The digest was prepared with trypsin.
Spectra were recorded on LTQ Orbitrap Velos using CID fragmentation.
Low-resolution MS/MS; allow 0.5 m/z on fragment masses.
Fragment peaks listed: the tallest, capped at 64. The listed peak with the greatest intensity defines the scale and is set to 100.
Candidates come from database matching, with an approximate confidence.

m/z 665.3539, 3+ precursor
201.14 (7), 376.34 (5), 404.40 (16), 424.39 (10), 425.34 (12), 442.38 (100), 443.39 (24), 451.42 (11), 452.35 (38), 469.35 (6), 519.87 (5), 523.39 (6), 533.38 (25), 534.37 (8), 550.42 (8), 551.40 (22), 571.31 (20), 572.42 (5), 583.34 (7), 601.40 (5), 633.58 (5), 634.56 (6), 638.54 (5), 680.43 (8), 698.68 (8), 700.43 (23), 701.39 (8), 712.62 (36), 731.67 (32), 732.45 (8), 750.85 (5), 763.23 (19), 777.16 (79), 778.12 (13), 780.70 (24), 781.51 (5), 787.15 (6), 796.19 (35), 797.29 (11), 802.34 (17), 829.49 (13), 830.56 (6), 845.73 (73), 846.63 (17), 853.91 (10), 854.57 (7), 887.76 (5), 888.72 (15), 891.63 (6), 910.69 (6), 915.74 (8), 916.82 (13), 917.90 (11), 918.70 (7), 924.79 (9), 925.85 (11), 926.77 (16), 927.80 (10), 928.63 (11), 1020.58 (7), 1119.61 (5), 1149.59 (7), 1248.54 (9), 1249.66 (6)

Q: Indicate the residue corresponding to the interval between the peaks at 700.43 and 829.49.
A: Observed difference: 129.06. Matching residue: glutamate (E). Residue mass: 129.04.

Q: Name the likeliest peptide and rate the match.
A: [+304.2054]-VEFTREVEEEPGLR
Confidence: 99%
Alternatives: none found

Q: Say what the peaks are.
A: y4 442.38, y5 571.31, y6 700.43, y7 829.49, y8 928.63, y12++ 731.67, y13++ 796.19, b1 404.40, b2 533.38, b3 680.43, b4 781.51, b5++ 469.35, b7++ 583.34, b9++ 712.62, b10++ 777.16, b12++ 853.91, b13++ 910.69, y4-H2O 424.39, y4-NH3 425.34, y13-H2O++ 787.15, a1 376.34, y4 13C 443.39, b2 13C 534.37, y5 13C 572.42, y6 13C 701.39, y7 13C 830.56